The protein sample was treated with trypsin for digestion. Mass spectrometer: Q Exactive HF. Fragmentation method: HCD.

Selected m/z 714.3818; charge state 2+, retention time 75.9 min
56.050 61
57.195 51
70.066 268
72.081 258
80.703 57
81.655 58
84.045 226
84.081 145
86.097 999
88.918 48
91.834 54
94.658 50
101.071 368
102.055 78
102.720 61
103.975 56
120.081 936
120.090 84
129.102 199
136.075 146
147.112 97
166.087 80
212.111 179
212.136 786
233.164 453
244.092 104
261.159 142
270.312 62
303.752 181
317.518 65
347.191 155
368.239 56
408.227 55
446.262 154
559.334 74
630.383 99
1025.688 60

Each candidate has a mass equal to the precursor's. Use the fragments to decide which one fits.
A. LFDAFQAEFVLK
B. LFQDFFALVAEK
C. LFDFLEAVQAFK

LFQDFFALVAEK, option B. Matched b and y ion counts: 2 for A, 6 for B and 2 for C.

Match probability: 0.99
Fragment annotation: 147.112 -> y1, 347.191 -> y3, 446.262 -> y4, 559.334 -> y5, 630.383 -> y6, 261.159 -> b2, 129.102 -> y1-H2O, 233.164 -> a2, 244.092 -> QD internal, 72.081 -> imm. V, 84.045 -> imm. E-H2O, 84.081 -> imm. K-NH3, 86.097 -> imm. L/I, 101.071 -> imm. Q, 102.055 -> imm. E, 120.081 -> imm. F